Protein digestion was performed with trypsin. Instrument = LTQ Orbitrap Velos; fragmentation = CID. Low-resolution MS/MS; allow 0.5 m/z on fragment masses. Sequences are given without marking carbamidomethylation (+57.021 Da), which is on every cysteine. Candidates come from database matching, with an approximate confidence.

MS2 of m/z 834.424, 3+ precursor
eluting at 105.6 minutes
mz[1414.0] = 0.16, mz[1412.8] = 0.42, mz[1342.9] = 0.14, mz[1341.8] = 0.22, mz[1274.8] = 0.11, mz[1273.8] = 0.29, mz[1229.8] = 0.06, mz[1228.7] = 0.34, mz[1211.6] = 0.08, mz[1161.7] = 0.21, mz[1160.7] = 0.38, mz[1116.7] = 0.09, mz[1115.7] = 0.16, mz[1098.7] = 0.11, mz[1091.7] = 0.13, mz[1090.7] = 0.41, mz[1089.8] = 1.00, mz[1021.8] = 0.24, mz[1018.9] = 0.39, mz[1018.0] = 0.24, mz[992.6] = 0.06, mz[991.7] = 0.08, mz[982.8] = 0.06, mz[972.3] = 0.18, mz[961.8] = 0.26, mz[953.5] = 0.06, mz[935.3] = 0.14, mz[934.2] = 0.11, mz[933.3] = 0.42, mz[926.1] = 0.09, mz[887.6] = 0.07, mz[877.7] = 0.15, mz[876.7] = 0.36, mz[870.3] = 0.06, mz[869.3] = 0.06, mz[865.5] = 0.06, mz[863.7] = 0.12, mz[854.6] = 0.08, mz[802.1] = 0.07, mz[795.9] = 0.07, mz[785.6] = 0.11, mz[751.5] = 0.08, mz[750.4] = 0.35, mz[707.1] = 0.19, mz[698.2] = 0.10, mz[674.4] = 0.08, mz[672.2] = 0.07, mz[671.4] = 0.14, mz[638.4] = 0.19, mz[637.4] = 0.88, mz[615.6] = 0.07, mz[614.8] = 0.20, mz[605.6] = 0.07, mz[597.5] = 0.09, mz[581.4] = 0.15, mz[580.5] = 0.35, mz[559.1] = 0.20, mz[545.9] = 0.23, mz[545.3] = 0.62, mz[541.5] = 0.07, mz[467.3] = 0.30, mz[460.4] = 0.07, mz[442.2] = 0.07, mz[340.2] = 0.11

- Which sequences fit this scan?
  GVMTAVDNVNNIIAPEIIGLCCK [99%]

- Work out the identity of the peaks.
  1089.8  y9
637.4  y5
545.3  y9++
933.3  b18++
1412.8  b14
1090.7  y9 iso1
1160.7  y10
876.7  b17++
580.5  y4
750.4  y6
1228.7  b12
467.3  y3
1273.8  y11
961.8  b19++
1021.8  y18++
1018.0  b20++
1341.8  b13
1161.7  y10 iso1
614.8  b12++
638.4  y5 iso1
707.1  b14++
972.3  y17++
1115.7  b11
1414.0  b14 iso1
581.4  y4 iso1
1342.9  b13 iso1
671.4  b13++
863.7  y7
1274.8  y11 iso1
698.2  b14-H2O++
1116.7  b11 iso1
674.4  b7
751.5  y6 iso1
1211.6  b12-NH3
541.5  b6-H2O
442.2  b5-H2O
460.4  b5
887.6  b9
1229.8  b12 iso1

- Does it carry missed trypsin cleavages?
  The peptide contains none.

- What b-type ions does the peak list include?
  b5, b7, b9, b11, b12, b13, b14, b17, b18, b19 and b20.